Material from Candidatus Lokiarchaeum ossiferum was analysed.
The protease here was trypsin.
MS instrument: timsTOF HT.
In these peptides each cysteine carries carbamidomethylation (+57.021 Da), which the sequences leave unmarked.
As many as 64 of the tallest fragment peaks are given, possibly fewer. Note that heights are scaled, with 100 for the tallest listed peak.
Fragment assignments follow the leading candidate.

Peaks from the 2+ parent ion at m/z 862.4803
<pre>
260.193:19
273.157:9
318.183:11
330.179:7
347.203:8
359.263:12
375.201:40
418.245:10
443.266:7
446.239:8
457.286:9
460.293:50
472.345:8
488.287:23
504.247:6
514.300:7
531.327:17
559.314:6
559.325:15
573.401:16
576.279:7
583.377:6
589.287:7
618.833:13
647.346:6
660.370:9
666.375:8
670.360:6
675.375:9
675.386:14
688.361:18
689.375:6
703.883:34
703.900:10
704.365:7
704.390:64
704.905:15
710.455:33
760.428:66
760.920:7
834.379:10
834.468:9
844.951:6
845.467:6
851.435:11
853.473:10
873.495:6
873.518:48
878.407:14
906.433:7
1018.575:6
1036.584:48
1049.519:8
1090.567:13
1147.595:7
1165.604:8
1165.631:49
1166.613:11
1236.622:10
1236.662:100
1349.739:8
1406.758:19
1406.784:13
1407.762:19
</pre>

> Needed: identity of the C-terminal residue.
K, lysine.

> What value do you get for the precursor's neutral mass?
That works out to 1722.946 Da: (m/z − 1.00728) × 2.

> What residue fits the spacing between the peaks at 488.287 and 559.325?
The distance between the peaks is 71.038, which fits the residue mass of alanine (A), 71.037.

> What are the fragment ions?
260.193 y2, 359.263 y3, 472.345 y4, 573.401 y5, 710.455 y6, 873.518 y7, 1036.584 y8, 1165.631 y9, 1236.662 y10, 618.833 y10(2+), 1349.739 y11, 675.375 y11(2+), 1406.758 y12, 703.883 y12(2+), 760.428 y13(2+), 318.183 b3, 375.201 b4, 488.287 b5, 559.325 b6, 688.361 b7, 851.435 b8, 576.279 b10(2+), 1018.575 y8-18, 1147.595 y9-18, 666.375 y11-18(2+), 670.360 b7-18, 460.293 a5, 531.327 a6, 660.370 a7, 853.473 precursor-18(2+), 1407.762 y12 isotope

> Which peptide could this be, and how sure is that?
1) GFLGLAEYYHTIVLK | 0.99

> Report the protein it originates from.
Uncharacterized protein (NEF87_000420, A0ABY6HL61), residues 55 to 69.

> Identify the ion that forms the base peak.
m/z 1236.662, ion y10, the last 10 residues (AEYYHTIVLK), charge 1+.